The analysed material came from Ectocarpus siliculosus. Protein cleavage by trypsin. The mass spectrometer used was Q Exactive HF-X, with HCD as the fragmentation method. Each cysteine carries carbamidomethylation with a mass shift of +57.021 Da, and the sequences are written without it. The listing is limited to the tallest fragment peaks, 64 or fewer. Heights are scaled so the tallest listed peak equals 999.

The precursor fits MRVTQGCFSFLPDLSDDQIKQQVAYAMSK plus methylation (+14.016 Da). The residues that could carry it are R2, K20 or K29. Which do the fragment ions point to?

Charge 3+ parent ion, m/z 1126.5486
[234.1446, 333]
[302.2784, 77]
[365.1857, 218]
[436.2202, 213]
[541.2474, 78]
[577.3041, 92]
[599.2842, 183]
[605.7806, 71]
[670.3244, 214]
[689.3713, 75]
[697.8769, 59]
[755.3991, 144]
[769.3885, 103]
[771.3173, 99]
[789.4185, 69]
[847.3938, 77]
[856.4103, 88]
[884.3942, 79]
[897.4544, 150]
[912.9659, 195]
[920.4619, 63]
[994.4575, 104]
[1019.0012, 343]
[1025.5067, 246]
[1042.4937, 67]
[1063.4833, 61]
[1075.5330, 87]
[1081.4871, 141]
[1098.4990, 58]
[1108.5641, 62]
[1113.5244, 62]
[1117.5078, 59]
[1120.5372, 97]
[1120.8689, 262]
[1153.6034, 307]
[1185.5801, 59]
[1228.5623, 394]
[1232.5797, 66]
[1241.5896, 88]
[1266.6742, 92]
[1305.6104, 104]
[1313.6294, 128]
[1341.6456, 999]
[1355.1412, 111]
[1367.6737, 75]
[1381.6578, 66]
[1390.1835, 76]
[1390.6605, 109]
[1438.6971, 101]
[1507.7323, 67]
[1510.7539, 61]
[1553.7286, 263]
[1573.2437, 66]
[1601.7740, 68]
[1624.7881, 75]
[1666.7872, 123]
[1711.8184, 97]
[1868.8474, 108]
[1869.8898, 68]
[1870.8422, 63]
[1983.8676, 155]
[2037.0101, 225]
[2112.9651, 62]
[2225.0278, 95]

Agreement with y18^2+ at 1019.0012, b10 at 1228.5623 and b11 at 1341.6456 is found for R2 but not for K20. Placement on R2 fits y18^2+ at 1019.0012, b10 at 1228.5623 and b11 at 1341.6456; placement on K29 does not. The modification resides on R2; written in full, MR(me)VTQGCFSFLPDLSDDQIKQQVAYAMSK.

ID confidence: almost certain, 99%
Fragment ions:
1341.6456  b11
1228.5623  b10
1019.0012  y18^2+
234.1446  y2
1153.6034  y10
1553.7286  b13
1120.8689  prec-17^3+
1025.5067  y9
2037.0101  y18
365.1857  y3
670.3244  y6
436.2202  y4
912.9659  y16^2+
599.2842  y5
1983.8676  b17
897.4544  y8
755.3991  y13^2+
1081.4871  b9
1666.7872  b14
1868.8474  b16
994.4575  b8
769.3885  y7
1438.6971  b12
1711.8184  y15
1120.5372  prec-18^3+
2225.0278  b19
577.3041  y10^2+
1266.6742  y11
856.4103  y15^2+
1075.5330  y19^2+
541.2474  b9^2+
847.3938  b7
1390.1835  b24^2+
689.3713  y12-17^2+
1624.7881  y14
605.7806  b10-18^2+
1232.5797  b21-17^2+
1381.6578  b24-17^2+
1063.4833  b9-18
697.8769  y12^2+